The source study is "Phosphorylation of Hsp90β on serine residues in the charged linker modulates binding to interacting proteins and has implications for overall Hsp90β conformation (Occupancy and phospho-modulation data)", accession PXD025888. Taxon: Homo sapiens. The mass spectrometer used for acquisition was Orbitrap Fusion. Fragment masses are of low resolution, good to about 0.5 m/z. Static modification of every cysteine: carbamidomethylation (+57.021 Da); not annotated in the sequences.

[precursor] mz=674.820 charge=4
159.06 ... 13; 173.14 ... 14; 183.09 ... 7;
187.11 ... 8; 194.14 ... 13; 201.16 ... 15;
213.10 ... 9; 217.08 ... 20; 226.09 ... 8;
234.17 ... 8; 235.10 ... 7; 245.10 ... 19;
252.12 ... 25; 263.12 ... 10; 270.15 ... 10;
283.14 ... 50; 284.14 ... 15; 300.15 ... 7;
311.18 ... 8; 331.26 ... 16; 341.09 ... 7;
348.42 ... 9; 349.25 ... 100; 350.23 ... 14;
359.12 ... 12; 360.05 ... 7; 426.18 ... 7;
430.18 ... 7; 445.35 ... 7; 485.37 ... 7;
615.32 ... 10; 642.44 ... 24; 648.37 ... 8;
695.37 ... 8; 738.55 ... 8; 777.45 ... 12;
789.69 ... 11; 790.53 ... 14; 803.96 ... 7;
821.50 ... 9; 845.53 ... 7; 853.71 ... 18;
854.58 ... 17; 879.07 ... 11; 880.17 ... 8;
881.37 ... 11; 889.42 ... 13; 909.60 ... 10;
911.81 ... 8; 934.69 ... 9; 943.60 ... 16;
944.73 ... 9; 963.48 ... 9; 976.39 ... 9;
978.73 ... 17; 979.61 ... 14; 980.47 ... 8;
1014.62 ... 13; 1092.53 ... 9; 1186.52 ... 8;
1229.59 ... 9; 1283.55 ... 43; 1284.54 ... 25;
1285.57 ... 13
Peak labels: 252.12 (y2 +PK(+8.01)), 349.25 (y3 +P), 485.37 (y4 +K(+8.01)), 648.37 (y5 +Y), 777.45 (y6 +E), 963.48 (y8 +SV), 1092.53 (y9 +E), 1229.59 (y10 +H), 615.32 (y10^2), 821.50 (y13^2 +FEK(+8.01)), 879.07 (y14^2 +D), 943.60 (y15^2 +E), 1014.62 (y17^2 +AA), 311.18 (b2 +YF), 426.18 (b3 +D), 234.17 (y2-H2O), 331.26 (y3-H2O), 934.69 (y15-H2O^2), 283.14 (a2), 350.23 (y3 isotope)
Peptide candidates:
  YFDENAAEDFEK(+8.01)HESVEYK(+8.01)PPK(+8.01) - 99%
Modified residues: a heavy SILAC label on K12, a heavy SILAC label on K19 and a heavy SILAC label on K22 | Chemical formula: C103[13C]18H170N22[15N]6O41 | Monoisotopic mass: 2695.2504 Da | Cleavages seen: 14 of 21 | Species: Homo sapiens | Measured neutral mass: 2695.251 Da